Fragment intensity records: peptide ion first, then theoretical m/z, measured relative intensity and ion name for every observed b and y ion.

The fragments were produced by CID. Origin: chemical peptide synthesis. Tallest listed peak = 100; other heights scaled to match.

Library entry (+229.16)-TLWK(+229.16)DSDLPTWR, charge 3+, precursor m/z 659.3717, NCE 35
331.218 ... 2 b1;
361.198 ... 1 y2;
444.302 ... 4 b2;
494.323 ... 6 b4²⁺;
551.837 ... 45 b5²⁺;
559.299 ... 6 y4;
595.353 ... 3 b6²⁺;
630.381 ... 3 b3;
652.866 ... 100 b7²⁺;
672.383 ... 71 y5;
673.867 ... 7 y9²⁺;
709.408 ... 13 b8²⁺;
757.935 ... 2 b9²⁺;
766.907 ... 6 y10²⁺;
787.410 ... 2 y6;
808.458 ... 13 b10²⁺;
823.449 ... 4 y11²⁺;
874.442 ... 30 y7;
901.498 ... 6 b11²⁺;
989.469 ... 3 y8;
1304.725 ... 1 b7

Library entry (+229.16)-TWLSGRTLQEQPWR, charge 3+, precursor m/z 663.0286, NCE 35
229.629 ... 1 y3²⁺;
331.218 ... 8 b1;
361.198 ... 4 y2;
458.251 ... 22 y3;
465.772 ... 17 b6²⁺;
478.751 ... 1 y7²⁺;
516.295 ... 6 b7²⁺;
517.297 ... 14 b2;
529.275 ... 2 y8²⁺;
572.837 ... 6 b8²⁺;
586.310 ... 35 y4;
607.325 ... 4 y9²⁺;
630.381 ... 21 b3;
635.836 ... 10 y10²⁺;
636.867 ... 34 b9²⁺;
679.352 ... 12 y11²⁺;
701.388 ... 81 b10²⁺;
715.352 ... 23 y5;
717.413 ... 14 b4;
735.894 ... 8 y12²⁺;
765.417 ... 100 b11²⁺;
774.435 ... 9 b5;
813.944 ... 16 b12²⁺;
828.934 ... 41 y13²⁺;
843.411 ... 18 y6;
906.983 ... 29 b13²⁺;
930.536 ... 3 b6;
956.495 ... 11 y7;
1057.542 ... 14 y8;
1144.668 ... 2 b8;
1401.769 ... 2 b10;
1529.827 ... 1 b11

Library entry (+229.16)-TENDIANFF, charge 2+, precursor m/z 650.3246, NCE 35
313.155 ... 35 y2;
427.198 ... 15 y3;
498.235 ... 20 y4;
574.303 ... 5 b3;
611.319 ... 20 y5;
689.330 ... 10 b4;
802.414 ... 75 b5;
873.452 ... 50 b6;
987.494 ... 100 b7;
1134.563 ... 5 b8

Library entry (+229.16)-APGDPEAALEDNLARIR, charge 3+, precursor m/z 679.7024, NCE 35
301.207 ... 6 b1;
371.738 ... 11 y6²⁺;
429.251 ... 4 y7²⁺;
455.282 ... 1 b3;
570.308 ... 43 b4;
585.833 ... 2 y10²⁺;
621.352 ... 10 y11²⁺;
734.399 ... 100 y13²⁺;
742.468 ... 4 y6;
796.404 ... 4 b6;
867.441 ... 1 b7;
868.950 ... 18 y16²⁺;
875.452 ... 5 b15²⁺;
931.994 ... 7 b16²⁺;
938.478 ... 3 b8;
1180.605 ... 1 b10;
1295.632 ... 4 b11

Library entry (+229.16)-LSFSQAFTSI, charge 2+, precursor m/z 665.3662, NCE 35
219.134 ... 22 y2;
320.182 ... 39 y3;
343.254 ... 11 b1;
467.250 ... 22 y4;
538.287 ... 17 y5;
577.355 ... 22 b3;
753.378 ... 6 y7;
792.445 ... 17 b5;
863.482 ... 50 b6;
987.478 ... 6 y9;
1010.551 ... 100 b7;
1111.599 ... 67 b8

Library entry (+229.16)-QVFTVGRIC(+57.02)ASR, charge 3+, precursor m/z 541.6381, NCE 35
175.119 ... 14 y1;
247.113 ... 2 y4²⁺;
262.151 ... 5 y2;
303.655 ... 5 y5²⁺;
333.188 ... 12 y3;
358.229 ... 23 b1;
381.706 ... 5 y6²⁺;
410.216 ... 16 y7²⁺;
457.297 ... 60 b2;
459.751 ... 9 y8²⁺;
493.219 ... 42 y4;
509.306 ... 49 b7²⁺;
510.274 ... 19 y9²⁺;
565.848 ... 7 b8²⁺;
583.809 ... 21 y10²⁺;
604.366 ... 26 b3;
606.303 ... 51 y5;
633.343 ... 53 y11²⁺;
645.863 ... 37 b9²⁺;
681.382 ... 33 b10²⁺;
705.413 ... 37 b4;
724.898 ... 100 b11²⁺;
804.482 ... 23 b5;
861.503 ... 7 b6;
918.494 ... 7 y8;
1166.610 ... 5 y10

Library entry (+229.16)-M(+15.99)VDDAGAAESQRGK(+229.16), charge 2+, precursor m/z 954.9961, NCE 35
376.276 ... 2 y1;
377.206 ... 2 b1;
433.297 ... 9 y2;
476.274 ... 3 b2;
566.817 ... 2 y9²⁺;
589.398 ... 5 y3;
591.301 ... 30 b3;
602.336 ... 60 y10²⁺;
659.849 ... 58 y11²⁺;
706.328 ... 64 b4;
717.457 ... 4 y4;
767.362 ... 8 b13²⁺;
777.365 ... 5 b5;
804.489 ... 21 y5;
834.386 ... 5 b6;
905.424 ... 28 b7;
933.531 ... 14 y6;
976.461 ... 3 b8;
1004.569 ... 11 y7;
1075.606 ... 2 y8;
1105.503 ... 8 b9;
1132.627 ... 13 y9;
1203.664 ... 100 y10;
1318.691 ... 76 y11;
1320.594 ... 2 b11;
1433.718 ... 9 y12;
1476.695 ... 5 b12;
1532.787 ... 5 y13;
1533.716 ... 4 b13